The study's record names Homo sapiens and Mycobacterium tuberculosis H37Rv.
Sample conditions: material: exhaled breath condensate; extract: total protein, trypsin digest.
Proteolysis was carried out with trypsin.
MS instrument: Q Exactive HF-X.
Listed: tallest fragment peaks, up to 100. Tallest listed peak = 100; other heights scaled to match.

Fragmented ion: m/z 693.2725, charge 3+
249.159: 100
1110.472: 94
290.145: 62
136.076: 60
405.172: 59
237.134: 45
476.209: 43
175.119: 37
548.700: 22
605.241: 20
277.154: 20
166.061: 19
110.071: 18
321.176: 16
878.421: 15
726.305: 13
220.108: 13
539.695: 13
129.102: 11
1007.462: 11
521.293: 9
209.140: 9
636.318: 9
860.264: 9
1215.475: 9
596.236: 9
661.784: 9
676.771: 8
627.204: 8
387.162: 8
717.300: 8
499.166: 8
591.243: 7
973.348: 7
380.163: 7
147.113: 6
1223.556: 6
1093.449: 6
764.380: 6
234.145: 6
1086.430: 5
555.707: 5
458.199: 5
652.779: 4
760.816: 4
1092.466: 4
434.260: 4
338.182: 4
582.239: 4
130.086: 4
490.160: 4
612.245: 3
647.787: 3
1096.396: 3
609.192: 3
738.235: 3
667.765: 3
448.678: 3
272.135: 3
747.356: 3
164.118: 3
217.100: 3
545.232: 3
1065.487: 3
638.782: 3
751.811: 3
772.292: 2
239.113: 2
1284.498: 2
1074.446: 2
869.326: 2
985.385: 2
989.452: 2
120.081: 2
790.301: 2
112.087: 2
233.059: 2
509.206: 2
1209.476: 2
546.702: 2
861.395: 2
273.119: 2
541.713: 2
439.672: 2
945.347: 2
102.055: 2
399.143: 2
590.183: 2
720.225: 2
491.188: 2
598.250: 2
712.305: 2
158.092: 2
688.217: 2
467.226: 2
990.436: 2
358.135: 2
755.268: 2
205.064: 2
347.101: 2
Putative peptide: VHTEC(cam)C(cam)HGDLLEC(triox)ADDR [90%]
Formula: C79H124N26O34S3
Monoisotopic mass: 2076.7935 Da
Precursor mass error: +1.0 ppm
Bond coverage: 12 of 16
Protein match: Albumin (ALB, P02768)
Taxon: Homo sapiens
Measured neutral mass: 2076.796 Da
Residues whose order the peaks leave open: V1-H2, C5-G8
Peak identities: y2 (290.145); y3 (405.172); b2 (237.134); y4 (476.209); y1 (175.119); b9++ (548.700); b10++ (605.241); immonium H (110.071); b12++ (726.305); b9-H2O++ (539.695); a2 (209.140); b10-H2O++ (596.236); b11++ (661.784); y5 (627.204); y3-H2O (387.162); b12-H2O++ (717.300); y4-H2O (458.199); b11-H2O++ (652.779); b3 (338.182); b9 (1096.396); y5-H2O (609.192); y6-H2O (738.235); y2-H2O (272.135); internal-HT (239.113); y7 (869.326); immonium R-NH3 (112.087); b10 (1209.476); y2-NH3 (273.119); immonium E (102.055); b8++ (491.188); y1-NH3 (158.092); b4 (467.226)